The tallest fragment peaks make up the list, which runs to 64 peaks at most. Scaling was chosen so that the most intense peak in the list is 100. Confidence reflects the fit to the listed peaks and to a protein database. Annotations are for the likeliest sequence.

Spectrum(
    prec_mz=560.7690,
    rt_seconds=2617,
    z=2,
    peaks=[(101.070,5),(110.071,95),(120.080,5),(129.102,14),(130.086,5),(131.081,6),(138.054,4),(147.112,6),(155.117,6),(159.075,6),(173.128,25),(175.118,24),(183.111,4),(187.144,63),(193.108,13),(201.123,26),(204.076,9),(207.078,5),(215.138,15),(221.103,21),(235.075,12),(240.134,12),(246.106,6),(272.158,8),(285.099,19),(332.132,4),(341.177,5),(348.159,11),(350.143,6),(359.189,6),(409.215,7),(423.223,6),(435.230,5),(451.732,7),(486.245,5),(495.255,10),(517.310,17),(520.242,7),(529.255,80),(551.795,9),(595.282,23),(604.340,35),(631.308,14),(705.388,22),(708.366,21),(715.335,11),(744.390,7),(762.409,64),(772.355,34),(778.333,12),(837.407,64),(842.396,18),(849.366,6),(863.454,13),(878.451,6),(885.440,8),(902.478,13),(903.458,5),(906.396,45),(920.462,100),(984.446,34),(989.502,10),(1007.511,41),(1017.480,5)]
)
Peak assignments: 175.118 y1 | 631.308 y5 | 778.333 y6 | 849.366 y7 | 906.396 y8 | 215.138 b2 | 272.158 b3 | 842.396 y8-CH4SO | 187.144 a2
Proposed peptides:
1. TLGAM(+15.99)TPEER: 0.99
PTMs: oxidation on M5
Theoretical neutral mass: 1119.5230 Da
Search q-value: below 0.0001
Probable co-eluting peptide: LSGTGTSGATLR/2 at m/z 560.80, with 201.123 b2 | 359.189 b4 | 517.310 y5 | 604.340 y6 | 705.388 y7 | 762.409 y8 | 863.454 y9 | 1007.511 y11

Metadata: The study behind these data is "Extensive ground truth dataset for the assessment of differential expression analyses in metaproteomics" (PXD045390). Proteolysis: trypsin. Setup: Orbitrap Exploris 480, HCD.